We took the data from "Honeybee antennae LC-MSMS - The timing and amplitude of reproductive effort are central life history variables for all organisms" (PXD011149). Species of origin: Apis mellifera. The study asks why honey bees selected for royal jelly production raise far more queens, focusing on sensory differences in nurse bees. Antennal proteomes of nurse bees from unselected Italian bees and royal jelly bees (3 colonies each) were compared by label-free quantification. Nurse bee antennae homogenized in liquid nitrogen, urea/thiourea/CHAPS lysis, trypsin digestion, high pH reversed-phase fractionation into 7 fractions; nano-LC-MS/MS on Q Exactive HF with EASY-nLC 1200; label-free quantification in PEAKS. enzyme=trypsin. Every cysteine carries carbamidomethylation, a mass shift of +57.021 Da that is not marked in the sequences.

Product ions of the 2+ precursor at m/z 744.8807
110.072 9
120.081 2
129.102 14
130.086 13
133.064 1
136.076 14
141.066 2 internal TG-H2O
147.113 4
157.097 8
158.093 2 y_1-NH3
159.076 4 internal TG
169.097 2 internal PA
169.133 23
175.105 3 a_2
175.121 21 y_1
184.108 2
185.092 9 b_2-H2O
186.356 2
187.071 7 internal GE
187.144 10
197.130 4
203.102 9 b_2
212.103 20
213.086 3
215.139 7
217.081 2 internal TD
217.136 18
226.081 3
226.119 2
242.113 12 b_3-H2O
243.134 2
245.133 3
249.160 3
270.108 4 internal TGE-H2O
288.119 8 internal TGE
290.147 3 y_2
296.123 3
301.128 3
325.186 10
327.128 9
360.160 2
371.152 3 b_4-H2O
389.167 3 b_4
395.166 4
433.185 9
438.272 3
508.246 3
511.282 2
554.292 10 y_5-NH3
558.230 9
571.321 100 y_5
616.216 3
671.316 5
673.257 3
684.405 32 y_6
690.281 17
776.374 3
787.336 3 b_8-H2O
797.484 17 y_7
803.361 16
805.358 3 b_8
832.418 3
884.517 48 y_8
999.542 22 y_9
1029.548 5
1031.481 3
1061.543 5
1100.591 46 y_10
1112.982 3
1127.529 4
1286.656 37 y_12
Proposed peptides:
  TTGETDSLIPAIDR (99%)
PTMs: none
Chemical formula: C62H105N17O25
Mass error: +0.1 ppm
Bonds covered: 9 of 13
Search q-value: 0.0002
Precursor neutral mass: 1487.747 Da